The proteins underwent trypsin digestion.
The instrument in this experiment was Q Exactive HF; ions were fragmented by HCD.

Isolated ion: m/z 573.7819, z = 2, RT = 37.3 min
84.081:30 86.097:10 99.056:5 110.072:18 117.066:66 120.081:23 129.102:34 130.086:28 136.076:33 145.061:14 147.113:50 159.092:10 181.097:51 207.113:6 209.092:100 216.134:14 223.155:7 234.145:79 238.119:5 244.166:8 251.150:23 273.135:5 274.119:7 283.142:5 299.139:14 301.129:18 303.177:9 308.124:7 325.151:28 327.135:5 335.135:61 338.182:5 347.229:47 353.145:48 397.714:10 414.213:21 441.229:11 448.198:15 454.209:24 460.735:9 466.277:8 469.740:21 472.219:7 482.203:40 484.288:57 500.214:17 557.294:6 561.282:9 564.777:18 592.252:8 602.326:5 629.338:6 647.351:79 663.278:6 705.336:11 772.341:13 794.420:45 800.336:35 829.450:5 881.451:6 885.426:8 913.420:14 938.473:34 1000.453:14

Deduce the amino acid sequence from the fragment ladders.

Neutral mass 1145.549 Da (precursor m/z 573.7819, 2+).

y series, read from the C-terminus, beginning at water plus a proton (19.018):
y1 147.113: +128.095 = K
y2 234.145: +87.032 = S
y3 347.229: +113.084 = L/I
y4 484.288: +137.059 = H
y5 647.351: +163.063 = Y
y6 794.420: +147.069 = F
y7 881.451: +87.031 = S
y8 938.473: +57.022 = G
From the final y ion to the full peptide (MH+): 208.08 = a gap (could be A + H, in either order)

b-ion series, N-terminus onward, starting at 1.007 (a proton):
b2 209.092: +208.085 = a gap (could be A + H, in either order)
b4 353.145: +144.053 = a gap (could be G + S, in either order)
b5 500.214: +147.069 = F
b6 663.278: +163.064 = Y
b7 800.336: +137.058 = H
b8 913.420: +113.084 = L/I
b9 1000.453: +87.033 = S
From the last b ion up to MH+ less water: 128.09 = K

Partial sequence: <gap 208.085>GSFYHLSK. Read L as L or I.

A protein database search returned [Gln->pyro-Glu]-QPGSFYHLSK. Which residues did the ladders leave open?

208.085 Da is [Gln->pyro-Glu]-QP, whose residues add up to 208.085.
Whole peptide: calculated 1145.551 Da, measured 1145.549.

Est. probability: 0.99
Fragment matches: 84.081 = imm. K-NH3 | 86.097 = imm. L/I | 110.072 = imm. H | 117.066 = int GS-CO | 120.081 = imm. F | 129.102 = y1-H2O | 130.086 = y1-NH3 | 136.076 = imm. Y | 145.061 = int GS | 147.113 = y1 | 181.097 = a2 | 209.092 = b2 | 216.134 = y2-H2O | 223.155 = int HL-CO | 234.145 = y2 | 238.119 = a3 | 251.150 = int HL | 273.135 = int YH-CO | 301.129 = int YH | 325.151 = a4 | 335.135 = b4-H2O | 338.182 = int HLS | 347.229 = y3 | 353.145 = b4 | 397.714 = y6^2+ | 414.213 = int YHL | 441.229 = y7^2+ | 448.198 = int FYH | 460.735 = y8-H2O^2+ | 466.277 = y4-H2O | 469.740 = y8^2+ | 472.219 = a5 | 482.203 = b5-H2O | 484.288 = y4 | 500.214 = b5 | 561.282 = int FYHL | 564.777 = prec-H2O^2+ | 629.338 = y5-H2O | 647.351 = y5 | 663.278 = b6 | 772.341 = a7 | 794.420 = y6 | 800.336 = b7 | 881.451 = y7 | 885.426 = a8 | 913.420 = b8 | 938.473 = y8 | 1000.453 = b9